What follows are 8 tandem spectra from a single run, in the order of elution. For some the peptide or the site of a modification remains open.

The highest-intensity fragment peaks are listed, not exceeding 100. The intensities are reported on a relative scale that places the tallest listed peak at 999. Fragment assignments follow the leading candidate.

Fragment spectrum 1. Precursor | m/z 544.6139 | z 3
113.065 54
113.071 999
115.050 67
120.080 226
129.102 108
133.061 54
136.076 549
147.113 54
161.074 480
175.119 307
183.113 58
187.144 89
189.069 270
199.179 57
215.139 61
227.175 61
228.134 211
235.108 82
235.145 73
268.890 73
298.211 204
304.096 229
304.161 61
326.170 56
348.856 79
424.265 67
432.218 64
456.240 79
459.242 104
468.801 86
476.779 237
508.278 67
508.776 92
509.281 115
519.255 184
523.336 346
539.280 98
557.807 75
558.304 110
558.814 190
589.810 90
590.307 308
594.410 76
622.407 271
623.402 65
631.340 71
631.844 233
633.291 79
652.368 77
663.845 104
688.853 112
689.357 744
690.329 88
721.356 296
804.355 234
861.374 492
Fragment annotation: 175.12 y1; 228.13 b2; 304.16 y2; 432.22 y3; 456.24 b4; 519.26 y4; 633.29 y5; 652.37 b6-H2O; 690.33 y6; 804.36 y8; 861.37 y9
Proposed peptides:
1. INVELTVGGGGNSQER as its M+2 isotope: 0.99

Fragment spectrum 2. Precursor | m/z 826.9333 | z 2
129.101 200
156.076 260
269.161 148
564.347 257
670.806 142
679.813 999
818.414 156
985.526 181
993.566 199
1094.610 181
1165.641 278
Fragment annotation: 156.08 y1; 269.16 y2; 564.35 y5; 818.41 precursor-NH3²⁺; 993.57 y9; 1094.61 y10; 1165.64 y11
Proposed peptides:
1. TGNNTATTLNTPVVIH: 0.90

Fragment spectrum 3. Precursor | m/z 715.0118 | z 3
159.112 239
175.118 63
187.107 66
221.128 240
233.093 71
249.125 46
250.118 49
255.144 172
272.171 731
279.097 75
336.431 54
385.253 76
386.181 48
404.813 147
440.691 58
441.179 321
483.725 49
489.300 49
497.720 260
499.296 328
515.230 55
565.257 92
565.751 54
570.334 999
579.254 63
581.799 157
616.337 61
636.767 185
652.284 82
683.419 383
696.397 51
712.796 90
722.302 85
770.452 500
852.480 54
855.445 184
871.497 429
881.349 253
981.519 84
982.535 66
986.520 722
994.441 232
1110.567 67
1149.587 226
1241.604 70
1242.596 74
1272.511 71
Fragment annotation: 175.12 y1; 221.13 a2; 249.13 b2; 255.14 y2-NH3; 272.17 y2; 279.10 internal-YD; 385.25 y3; 386.18 b3; 441.18 b7²⁺; 497.72 b8²⁺; 499.30 y4; 515.23 b4; 570.33 y5; 579.25 b9²⁺; 636.77 b10²⁺; 652.28 b5; 683.42 y6; 722.30 b12-NH3²⁺; 770.45 y7; 871.50 y8; 881.35 b7; 986.52 y9; 994.44 b8; 1149.59 y10; 1272.51 b10
Proposed peptides:
1. TFHEHNN(+0.98)LYDTSLANLPR: 0.50
2. TFHEHN(+0.98)NLYDTSLANLPR: 0.45
The doubt is over which residue is modified.

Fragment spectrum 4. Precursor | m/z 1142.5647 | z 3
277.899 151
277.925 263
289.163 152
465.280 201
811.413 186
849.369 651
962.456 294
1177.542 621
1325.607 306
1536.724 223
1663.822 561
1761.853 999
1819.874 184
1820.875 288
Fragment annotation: 289.16 y2; 811.41 b7; 849.37 y7; 962.46 y8; 1177.54 y10; 1325.61 b12; 1663.82 b15; 1761.85 y16
Proposed peptides:
1. LHNPVSYSPSNEPIQPSSSLLSQLTQDTDNR as its M+1 isotope: 0.60

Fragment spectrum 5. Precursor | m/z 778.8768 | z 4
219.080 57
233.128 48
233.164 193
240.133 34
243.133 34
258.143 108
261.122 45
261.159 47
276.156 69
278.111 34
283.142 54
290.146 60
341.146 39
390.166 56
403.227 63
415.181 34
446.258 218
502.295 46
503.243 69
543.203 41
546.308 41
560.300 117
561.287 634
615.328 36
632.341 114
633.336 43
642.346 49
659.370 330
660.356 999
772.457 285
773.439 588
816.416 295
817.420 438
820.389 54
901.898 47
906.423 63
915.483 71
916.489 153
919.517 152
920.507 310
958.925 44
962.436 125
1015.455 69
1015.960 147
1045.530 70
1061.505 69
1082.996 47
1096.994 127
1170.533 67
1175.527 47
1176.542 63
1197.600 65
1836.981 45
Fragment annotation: 219.08 b2; 233.13 internal-PY-CO; 233.16 internal-FI-CO; 243.13 internal-EL; 258.14 y2-H2O; 261.12 internal-PY; 261.16 internal-FI; 276.16 y2; 278.11 internal-GGY; 390.17 internal-PYE; 415.18 internal-DEIG; 446.26 y4; 561.29 y5; 642.35 y6-H2O; 660.36 y6; 773.44 y7; 820.39 b7; 901.90 b15²⁺; 920.51 y8; 1015.46 b18²⁺; 1015.96 b18²⁺ M+1; 1096.99 b19²⁺; 1170.53 b20²⁺; 1197.60 y11
Proposed peptides:
1. MSPYELVQHKEESDEIGGYFIVN(+0.98)GIEK: 0.90

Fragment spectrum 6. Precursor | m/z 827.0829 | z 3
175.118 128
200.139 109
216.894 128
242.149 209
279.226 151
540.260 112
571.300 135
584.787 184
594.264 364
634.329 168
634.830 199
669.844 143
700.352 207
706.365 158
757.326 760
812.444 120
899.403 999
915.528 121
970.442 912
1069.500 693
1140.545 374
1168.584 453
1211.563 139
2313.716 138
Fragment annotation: 175.12 y1; 242.15 internal-AVA; 571.30 b5; 584.79 b11²⁺; 594.26 y5; 634.33 b12²⁺; 634.83 b12²⁺ M+1; 669.84 b13²⁺; 700.35 b6; 757.33 y6; 899.40 y8; 970.44 y9; 1069.50 y10; 1140.55 y11; 1168.58 b11; 1211.56 y12
Proposed peptides:
1. KVDDIEPNSVAVAAVAAAYNSSMR as its M+1 isotope: 0.90

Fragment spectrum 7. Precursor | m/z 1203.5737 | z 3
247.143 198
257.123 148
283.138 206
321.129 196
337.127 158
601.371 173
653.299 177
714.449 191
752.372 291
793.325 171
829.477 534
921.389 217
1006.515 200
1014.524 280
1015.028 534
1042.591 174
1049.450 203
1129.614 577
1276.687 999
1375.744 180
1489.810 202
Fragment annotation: 247.14 b2; 257.12 internal-QQ; 283.14 internal-PGQ; 601.37 y5; 653.30 internal-PGQQQN; 714.45 y6; 793.33 b8; 829.48 y7; 921.39 b9; 1014.52 y18²⁺; 1015.03 y18²⁺ M+1; 1042.59 y9; 1049.45 b10; 1129.61 y10; 1276.69 y11; 1375.74 y12; 1489.81 y13
Proposed peptides:
1. FVTDSN(+0.98)GAQQSTTENPGQQQNVFSNVDLNNLLK: 0.80

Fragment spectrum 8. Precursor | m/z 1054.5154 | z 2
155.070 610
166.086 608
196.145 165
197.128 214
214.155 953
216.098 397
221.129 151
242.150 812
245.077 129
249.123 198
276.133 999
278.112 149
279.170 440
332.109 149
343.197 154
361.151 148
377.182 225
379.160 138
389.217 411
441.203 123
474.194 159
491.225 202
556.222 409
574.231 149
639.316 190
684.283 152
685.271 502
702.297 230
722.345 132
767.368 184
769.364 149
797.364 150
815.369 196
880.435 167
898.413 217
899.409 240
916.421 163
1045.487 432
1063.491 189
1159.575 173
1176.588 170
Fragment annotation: 166.09 y1; 214.16 a2; 216.10 internal-NT; 221.13 internal-TF-CO; 242.15 b2; 245.08 internal-DE; 249.12 internal-TF; 276.13 internal-FQ; 278.11 internal-YN; 279.17 y2; 332.11 internal-TDD; 343.20 b3; 361.15 internal-YNT-H2O; 377.18 internal-TFQ; 379.16 internal-YNT; 389.22 y3-H2O; 441.20 b4-NH3; 491.23 internal-NTFQ; 556.22 b5-NH3; 684.28 b6-H2O; 685.27 b6-NH3; 702.30 b6; 797.36 b7-H2O; 815.37 b7; 898.41 b8-H2O; 899.41 b8-NH3; 916.42 b8; 1045.49 b9-H2O; 1063.49 b9; 1176.59 b10
Proposed peptides:
1. QITDDELTFLYNTFQIF: 0.99

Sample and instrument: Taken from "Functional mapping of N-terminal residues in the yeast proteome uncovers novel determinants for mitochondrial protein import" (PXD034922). The sample was prepared from Saccharomyces cerevisiae. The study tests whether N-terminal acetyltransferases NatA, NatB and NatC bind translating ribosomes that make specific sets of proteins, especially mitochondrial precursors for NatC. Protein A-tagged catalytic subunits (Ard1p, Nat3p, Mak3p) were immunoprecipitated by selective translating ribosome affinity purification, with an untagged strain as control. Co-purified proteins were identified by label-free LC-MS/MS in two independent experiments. Sample details: strain: BY4741; material: cells; genotype: NAT3-protein A tagged; treatment: bait Nat3p (NatB); extract: IgG affinity purification of translating ribosomes (sel-TRAP). Enzyme used for proteolysis: trypsin. Spectra from Q Exactive, fragmentation method HCD.